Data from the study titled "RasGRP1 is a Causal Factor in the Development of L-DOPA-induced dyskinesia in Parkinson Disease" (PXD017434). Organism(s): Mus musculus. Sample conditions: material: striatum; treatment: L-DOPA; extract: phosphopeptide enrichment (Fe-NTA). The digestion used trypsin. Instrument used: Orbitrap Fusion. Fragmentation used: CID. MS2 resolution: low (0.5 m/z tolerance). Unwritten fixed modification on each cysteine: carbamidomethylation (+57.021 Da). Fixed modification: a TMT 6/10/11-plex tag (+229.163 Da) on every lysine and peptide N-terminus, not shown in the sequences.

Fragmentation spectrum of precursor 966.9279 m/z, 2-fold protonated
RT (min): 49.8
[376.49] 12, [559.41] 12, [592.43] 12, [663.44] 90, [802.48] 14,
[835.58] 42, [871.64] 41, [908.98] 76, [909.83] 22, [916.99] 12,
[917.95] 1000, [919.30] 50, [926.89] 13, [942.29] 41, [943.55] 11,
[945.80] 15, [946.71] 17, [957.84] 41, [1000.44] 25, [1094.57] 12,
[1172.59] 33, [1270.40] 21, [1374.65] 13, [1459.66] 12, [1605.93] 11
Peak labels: 592.43 [y_3 +SEK], 663.44 [y_4 +A], 835.58 [y_6 +GD], 1374.65 [y_11], 559.41 [b_3 +AEE], 802.48 [b_6 +GGE], 1270.40 [b_10], 871.64 [b_7-H3PO4], 1000.44 [b_8-H3PO4], 1172.59 [b_10-H3PO4], 1459.66 [b_13-H3PO4], 917.95 [precursor-H3PO4^2], 957.84 [precursor-H2O^2]
Likeliest peptide: AEEGGES(ph)EGDASEK
Confidence in the match: near certain, 99%
Next best: none close
Elemental formula: C69[13C]8H124N17[15N]2O36P | Precursor mass error: +0.5 ppm | Bonds covered: 5 of 13 | Source protein: 17S U2 SnRNP complex component HTATSF1 (Htatsf1, Q8BGC0) | Location: 435-448 | Protein's organism: Mus musculus | Neutral mass: 1931.841 Da